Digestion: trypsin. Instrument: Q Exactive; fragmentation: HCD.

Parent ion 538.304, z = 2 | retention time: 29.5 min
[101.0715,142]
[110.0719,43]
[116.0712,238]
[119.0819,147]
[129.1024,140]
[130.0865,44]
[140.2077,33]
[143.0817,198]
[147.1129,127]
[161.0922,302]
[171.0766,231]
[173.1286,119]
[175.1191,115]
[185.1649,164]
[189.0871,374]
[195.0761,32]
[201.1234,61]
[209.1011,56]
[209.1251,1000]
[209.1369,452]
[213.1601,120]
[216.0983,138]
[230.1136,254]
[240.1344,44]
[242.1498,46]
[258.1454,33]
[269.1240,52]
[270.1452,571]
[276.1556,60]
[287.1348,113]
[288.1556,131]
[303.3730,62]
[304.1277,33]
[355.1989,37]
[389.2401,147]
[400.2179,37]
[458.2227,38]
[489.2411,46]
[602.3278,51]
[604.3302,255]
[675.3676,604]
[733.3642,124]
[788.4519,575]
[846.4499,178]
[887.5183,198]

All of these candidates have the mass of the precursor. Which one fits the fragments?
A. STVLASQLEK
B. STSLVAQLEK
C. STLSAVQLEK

Option A: STVLASQLEK.

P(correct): 0.99
Matched peaks: y1 at 147.1129, y2 at 276.1556, y3 at 389.2401, y5 at 604.3302, y6 at 675.3676, y7 at 788.4519, y8 at 887.5183, b2 at 189.0871, b3 at 288.1556, y1-18 at 129.1024, y1-17 at 130.0865, y2-18 at 258.1454, b2-18 at 171.0766, b3-18 at 270.1452, a2 at 161.0922, internal TV-28 at 173.1286, internal VL-28 at 185.1649, internal TV at 201.1234, internal VL at 213.1601, internal SQ at 216.0983, internal QL at 242.1498, internal ASQ-18 at 269.1240, internal ASQ at 287.1348, internal LASQ at 400.2179, internal SQLE at 458.2227, imm Q at 101.0715